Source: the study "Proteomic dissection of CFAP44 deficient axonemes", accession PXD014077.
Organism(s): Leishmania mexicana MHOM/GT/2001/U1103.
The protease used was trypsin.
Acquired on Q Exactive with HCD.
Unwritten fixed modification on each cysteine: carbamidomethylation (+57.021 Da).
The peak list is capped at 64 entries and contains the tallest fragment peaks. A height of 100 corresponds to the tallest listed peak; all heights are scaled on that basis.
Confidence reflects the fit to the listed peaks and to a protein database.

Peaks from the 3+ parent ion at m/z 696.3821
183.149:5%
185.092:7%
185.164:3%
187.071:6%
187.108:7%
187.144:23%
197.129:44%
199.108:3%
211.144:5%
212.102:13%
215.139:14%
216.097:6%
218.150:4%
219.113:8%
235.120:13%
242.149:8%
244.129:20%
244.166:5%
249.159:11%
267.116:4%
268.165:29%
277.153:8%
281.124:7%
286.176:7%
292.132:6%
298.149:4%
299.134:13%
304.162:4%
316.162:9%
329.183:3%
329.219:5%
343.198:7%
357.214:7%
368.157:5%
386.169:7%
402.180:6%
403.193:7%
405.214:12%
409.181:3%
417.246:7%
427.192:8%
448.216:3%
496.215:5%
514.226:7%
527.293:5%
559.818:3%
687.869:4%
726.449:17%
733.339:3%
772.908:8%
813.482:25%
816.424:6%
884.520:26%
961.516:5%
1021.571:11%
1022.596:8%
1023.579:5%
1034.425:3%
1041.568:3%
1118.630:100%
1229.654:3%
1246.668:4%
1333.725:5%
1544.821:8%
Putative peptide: ITAAVSPNSQPHASPLVLER (prob. 0.99)
Elemental formula: C91H151N27O29
Explained intensity: 75%
Bond coverage: 13 of 19
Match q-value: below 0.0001
Protein: Uncharacterized protein (LMXM_26_2300, E9AYL0)
Taxon: Leishmania mexicana
Labelled peaks: internal PL-CO (183.149), internal SP (185.092), internal VS (187.108), a2 (187.144), b2-H2O (197.129), internal PL (211.144), internal PN (212.102), b2 (215.139), internal SQ (216.097), internal PH (235.120), internal AAV (242.149), internal TAA (244.129), b3-H2O (268.165), internal SPN-H2O (281.124), b3 (286.176), internal SPN (299.134), y2 (304.162), internal AAVS (329.183), a4 (329.219), internal TAAV (343.198), b4 (357.214), internal SPNS (386.169), y3 (417.246), internal PNSQ (427.192), y10++ (559.818), y6 (726.449), y14++ (772.908), y7 (813.482), y15++ (816.424), y8 (884.520), y9 (1021.571), y10 (1118.630), y11-NH3 (1229.654), y12 (1333.725), y14 (1544.821)